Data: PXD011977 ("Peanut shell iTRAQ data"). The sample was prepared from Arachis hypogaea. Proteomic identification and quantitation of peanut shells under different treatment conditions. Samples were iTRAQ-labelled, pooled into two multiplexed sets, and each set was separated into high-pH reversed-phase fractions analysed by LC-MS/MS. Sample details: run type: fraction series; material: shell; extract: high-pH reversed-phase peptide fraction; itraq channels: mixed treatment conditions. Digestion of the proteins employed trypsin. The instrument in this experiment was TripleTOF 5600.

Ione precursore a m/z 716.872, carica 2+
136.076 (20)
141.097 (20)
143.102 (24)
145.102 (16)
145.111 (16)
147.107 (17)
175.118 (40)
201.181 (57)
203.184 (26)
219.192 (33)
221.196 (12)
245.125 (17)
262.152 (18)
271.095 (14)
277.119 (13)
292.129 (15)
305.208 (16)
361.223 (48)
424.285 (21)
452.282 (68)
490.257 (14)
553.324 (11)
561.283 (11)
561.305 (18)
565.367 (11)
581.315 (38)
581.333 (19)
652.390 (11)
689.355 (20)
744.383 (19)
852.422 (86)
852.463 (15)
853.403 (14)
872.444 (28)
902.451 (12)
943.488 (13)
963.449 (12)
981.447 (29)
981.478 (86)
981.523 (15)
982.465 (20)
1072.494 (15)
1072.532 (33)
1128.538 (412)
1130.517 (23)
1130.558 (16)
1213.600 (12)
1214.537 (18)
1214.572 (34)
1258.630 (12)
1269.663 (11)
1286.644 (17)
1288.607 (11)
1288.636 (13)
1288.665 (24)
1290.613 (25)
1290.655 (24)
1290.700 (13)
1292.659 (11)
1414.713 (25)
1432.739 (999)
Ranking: {"[iTRAQ8plex]-FEYQAEVSR": "almost certain"}
Calculated monoisotopic mass: 1431.7301 Da | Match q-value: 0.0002 | Observed mass: 1431.729 Da
Peaks accounted for:
1432.739	parent
852.422	y7
981.478	y8
452.282	b1
361.223	y3
175.118	y1
581.315	b2
1072.532	b6
872.444	b4
424.285	a1
689.355	y6
136.076	imm(Y)
744.383	b3
262.152	y2
561.305	y5
245.125	y2-NH3
490.257	y4
943.488	b5
1258.630	b8
963.449	y8-H2O
553.324	a2